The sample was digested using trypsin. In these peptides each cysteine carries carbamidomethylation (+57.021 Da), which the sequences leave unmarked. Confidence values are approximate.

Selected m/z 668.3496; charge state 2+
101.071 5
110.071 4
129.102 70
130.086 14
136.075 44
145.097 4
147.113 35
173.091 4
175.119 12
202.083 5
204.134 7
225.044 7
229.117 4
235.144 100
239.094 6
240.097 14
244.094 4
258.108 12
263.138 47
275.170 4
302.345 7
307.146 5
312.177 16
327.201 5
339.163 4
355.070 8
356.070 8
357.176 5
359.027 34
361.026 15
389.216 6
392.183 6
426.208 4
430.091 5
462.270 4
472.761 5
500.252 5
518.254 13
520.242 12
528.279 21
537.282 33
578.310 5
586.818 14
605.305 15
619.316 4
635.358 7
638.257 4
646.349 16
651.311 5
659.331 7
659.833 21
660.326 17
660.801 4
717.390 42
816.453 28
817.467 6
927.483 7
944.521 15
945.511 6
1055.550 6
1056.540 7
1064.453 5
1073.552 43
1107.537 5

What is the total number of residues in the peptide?
A total of 12 residues.

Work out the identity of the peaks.
147.113: y1, 275.170: y3, 389.216: y4, 518.254: y5, 646.349: y6, 717.390: y7, 816.453: y8, 944.521: y9, 472.761: y9++, 1073.552: y10, 537.282: y10++, 586.818: y11++, 263.138: b2, 392.183: b3, 520.242: b4, 619.316: b5, 129.102: y1-H2O, 130.086: y1-NH3, 500.252: y5-H2O, 927.483: y9-NH3, 1055.550: y10-H2O, 1056.540: y10-NH3, 528.279: y10-H2O++, 578.310: y11-NH3++, 235.144: a2, 659.331: parent-H2O++, 659.833: parent-NH3++, 229.117: internal VE, 240.097: internal EQ-H2O, 244.094: internal EN, 258.108: internal EQ, 357.176: internal VEQ, 101.071: Q immonium, 136.075: Y immonium

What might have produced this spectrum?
{"YVEQVAKENGAK": "near certain"}

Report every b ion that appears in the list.
b2, b3, b4 and b5.

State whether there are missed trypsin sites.
Total missed: 1 (after K7).

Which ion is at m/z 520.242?
m/z 520.242 corresponds to b4, i.e. the first 4 residues (YVEQ), charge 1+.

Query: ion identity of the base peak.
Ion a2 is the peak at m/z 235.144: the first 2 residues (YV), charge 1+, minus CO.